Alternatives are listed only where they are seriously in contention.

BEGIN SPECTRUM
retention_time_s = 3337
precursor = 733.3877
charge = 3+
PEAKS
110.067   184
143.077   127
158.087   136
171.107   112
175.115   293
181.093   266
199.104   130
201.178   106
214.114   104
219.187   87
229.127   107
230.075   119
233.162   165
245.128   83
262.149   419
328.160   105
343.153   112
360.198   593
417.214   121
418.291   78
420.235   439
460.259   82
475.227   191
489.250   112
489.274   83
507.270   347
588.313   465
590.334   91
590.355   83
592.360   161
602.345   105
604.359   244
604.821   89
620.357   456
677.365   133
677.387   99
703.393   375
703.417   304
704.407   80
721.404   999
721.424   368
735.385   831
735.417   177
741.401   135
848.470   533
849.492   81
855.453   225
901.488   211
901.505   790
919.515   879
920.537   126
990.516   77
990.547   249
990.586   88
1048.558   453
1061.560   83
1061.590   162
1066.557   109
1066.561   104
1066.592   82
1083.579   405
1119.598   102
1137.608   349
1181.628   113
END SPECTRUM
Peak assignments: 721.40 (b4+) | 919.52 (b6+) | 735.39 (y6+) | 360.20 (y3+) | 848.47 (y7+) | 588.31 (y5+) | 620.36 (b3+) | 1048.56 (b7-H2O+) | 420.24 (b1+) | 703.39 (b4-H2O+) | 1137.61 (b8+) | 507.27 (b2+) | 990.55 (y9+) | 901.49 (b6-H2O+) | 475.23 (y4+) | 592.36 (a3+) | 417.21 (internal PTFA) | 230.08 (internal DN) | 229.13 (y2-NH3+) | 602.35 (b3-H2O+) | 1066.56 (b7+) | 1119.60 (b8-H2O+) | 1061.56 (y10+) | 489.27 (internal LFID) | 460.26 (y8++)
First choice: (+304.21)-DSLTPTFAAAALFIDNAR (99%)
Elemental formula: C92[13C]7H156N25[15N]O30
Calculated mass: 2197.1686 Da
Share of listed intensity explained: 56%
Cleavages seen: 14 of 17
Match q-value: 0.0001

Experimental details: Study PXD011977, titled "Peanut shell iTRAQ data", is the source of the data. Sample source (organism): Arachis hypogaea. Proteins were subjected to digestion with trypsin. MS/MS acquired on TripleTOF 5600.